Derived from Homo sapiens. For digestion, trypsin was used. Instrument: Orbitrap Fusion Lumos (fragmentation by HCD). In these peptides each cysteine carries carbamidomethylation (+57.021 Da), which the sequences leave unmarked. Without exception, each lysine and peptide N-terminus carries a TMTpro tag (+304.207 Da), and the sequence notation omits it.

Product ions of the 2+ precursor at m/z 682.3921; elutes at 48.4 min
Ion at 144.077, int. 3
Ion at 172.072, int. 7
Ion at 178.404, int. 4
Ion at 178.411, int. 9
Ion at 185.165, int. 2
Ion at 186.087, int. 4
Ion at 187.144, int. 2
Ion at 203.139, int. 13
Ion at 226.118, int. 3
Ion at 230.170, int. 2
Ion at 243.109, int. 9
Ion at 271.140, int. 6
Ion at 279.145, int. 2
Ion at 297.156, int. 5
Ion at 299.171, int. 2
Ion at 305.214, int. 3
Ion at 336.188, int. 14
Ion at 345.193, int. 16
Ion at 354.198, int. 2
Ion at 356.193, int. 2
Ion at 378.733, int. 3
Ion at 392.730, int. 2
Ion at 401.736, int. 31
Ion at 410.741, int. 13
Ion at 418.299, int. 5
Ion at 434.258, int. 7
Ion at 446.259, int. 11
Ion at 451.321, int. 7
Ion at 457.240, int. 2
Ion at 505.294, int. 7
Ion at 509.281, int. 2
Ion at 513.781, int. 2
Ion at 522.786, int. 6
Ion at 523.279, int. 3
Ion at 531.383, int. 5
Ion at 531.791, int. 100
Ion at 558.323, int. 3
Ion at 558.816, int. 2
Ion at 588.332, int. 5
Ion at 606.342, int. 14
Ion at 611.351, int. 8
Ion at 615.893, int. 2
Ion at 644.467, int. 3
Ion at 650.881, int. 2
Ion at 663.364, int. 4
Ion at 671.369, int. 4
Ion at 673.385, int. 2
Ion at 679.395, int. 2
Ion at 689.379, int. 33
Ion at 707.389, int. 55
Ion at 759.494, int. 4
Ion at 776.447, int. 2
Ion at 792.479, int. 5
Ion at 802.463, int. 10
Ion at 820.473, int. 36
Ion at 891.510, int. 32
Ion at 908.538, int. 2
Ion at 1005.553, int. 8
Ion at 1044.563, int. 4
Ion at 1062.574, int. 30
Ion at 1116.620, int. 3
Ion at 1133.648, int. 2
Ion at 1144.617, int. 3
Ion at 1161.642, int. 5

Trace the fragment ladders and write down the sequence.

In neutral form, the 2+ precursor at m/z 682.3921 has a mass of 1362.770 Da.

The b ions, taken from the N-terminus, build up from a proton (1.007):
b1 434.258: +433.251 = E with the terminal +304.21
b2 505.294: +71.036 = A
b3 606.342: +101.048 = T
b4 707.389: +101.047 = T
b5 820.473: +113.084 = L/I
b6 891.510: +71.037 = A
b7 1005.553: +114.043 = N
b8 1062.574: +57.021 = G
b9 1161.642: +99.068 = V
The last b ion falls 184.12 short of MH+ minus water, which corresponds to a gap, perhaps A + L/I

Combined: EATTLANGV(184.12 Da). These steps give only the mass of each gap. L = Leu or Ile.

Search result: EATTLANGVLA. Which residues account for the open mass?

184.12 Da is LA, whose residues add up to 184.121.
The whole peptide comes to 1362.768 Da, against 1362.770 measured.

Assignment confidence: confident
Fragment ions: {"203.14": "y2", "434.26": "b1", "505.29": "b2", "606.34": "b3", "707.39": "b4", "820.47": "b5", "891.51": "b6", "1005.55": "b7", "1062.57": "b8", "1161.64": "b9", "588.33": "b3-H2O", "689.38": "b4-H2O", "802.46": "b5-H2O", "1044.56": "b8-H2O", "1144.62": "b9-NH3", "679.40": "a4", "792.48": "a5", "1133.65": "a9", "673.39": "parent-H2O(2+)", "144.08": "int(NG-CO)", "172.07": "int(NG)", "186.09": "int(AN)", "243.11": "int(ANG)", "271.14": "int(NGV)", "299.17": "int(LAN)", "356.19": "int(LANG)", "305.21": "intact tag"}